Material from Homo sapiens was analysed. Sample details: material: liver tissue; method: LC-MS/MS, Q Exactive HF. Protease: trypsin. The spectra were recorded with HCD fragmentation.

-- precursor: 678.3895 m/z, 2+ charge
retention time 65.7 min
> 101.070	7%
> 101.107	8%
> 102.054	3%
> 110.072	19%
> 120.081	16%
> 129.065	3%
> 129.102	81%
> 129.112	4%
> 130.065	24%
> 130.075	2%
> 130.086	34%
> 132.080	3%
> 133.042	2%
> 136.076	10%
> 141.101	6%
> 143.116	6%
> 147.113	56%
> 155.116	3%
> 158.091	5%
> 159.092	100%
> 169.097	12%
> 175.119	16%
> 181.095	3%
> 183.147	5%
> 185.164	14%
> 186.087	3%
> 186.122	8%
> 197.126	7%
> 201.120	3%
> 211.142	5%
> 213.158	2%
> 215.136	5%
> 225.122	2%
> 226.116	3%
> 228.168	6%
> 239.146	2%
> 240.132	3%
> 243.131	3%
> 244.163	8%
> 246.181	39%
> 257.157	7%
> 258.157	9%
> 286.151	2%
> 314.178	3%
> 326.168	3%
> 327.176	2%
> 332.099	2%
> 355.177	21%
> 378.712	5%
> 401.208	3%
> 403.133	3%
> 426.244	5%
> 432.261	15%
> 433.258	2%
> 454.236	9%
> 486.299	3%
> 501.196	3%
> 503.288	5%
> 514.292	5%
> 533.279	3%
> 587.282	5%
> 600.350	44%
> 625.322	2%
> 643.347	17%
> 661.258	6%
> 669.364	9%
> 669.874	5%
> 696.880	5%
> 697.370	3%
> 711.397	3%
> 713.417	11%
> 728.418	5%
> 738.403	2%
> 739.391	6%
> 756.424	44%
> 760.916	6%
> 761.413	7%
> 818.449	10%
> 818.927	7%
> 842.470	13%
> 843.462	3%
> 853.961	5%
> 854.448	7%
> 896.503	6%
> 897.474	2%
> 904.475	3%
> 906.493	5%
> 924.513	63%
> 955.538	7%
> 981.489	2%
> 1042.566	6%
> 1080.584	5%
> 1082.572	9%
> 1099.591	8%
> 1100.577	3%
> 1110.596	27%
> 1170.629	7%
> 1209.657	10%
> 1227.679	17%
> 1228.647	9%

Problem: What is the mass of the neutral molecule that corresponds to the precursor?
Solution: Neutral mass = 2 × (m/z − 1.00728) = 1354.764 Da.

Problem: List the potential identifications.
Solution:
#1 KGAGSLELPAWVK (near certain)

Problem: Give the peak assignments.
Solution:
147.113 y1
246.181 y2
432.261 y3
503.288 y4
600.350 y5
842.470 y7
1170.629 y11
1227.679 y12
186.122 b2
257.157 b3
314.178 b4
401.208 b5
514.292 b6
643.347 b7
756.424 b8
378.712 b8++
924.513 b10
1110.596 b11
1209.657 b12
129.102 y1-H2O
130.086 y1-NH3
228.168 y2-H2O
1082.572 y10-NH3
169.097 b2-NH3
239.146 b3-H2O
240.132 b3-NH3
625.322 b7-H2O
738.403 b8-H2O
739.391 b8-NH3
906.493 b10-H2O
101.107 a1
486.299 a6
669.874 p-NH3++
101.070 GA-CO internal
129.065 GA internal
183.147 LP-CO internal
186.087 GAG internal
201.120 SL internal
211.142 LP internal
215.136 LE-CO internal
225.122 LE-H2O internal
243.131 LE internal
258.157 WV-CO internal
286.151 WV internal
355.177 PAW internal
102.054 imm(E)
159.092 imm(W)

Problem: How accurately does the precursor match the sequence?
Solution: The mass error is +2.6 ppm, as the calculated m/z is 678.3877.

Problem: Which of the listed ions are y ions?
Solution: y1, y2, y3, y4, y5, y7, y11 and y12.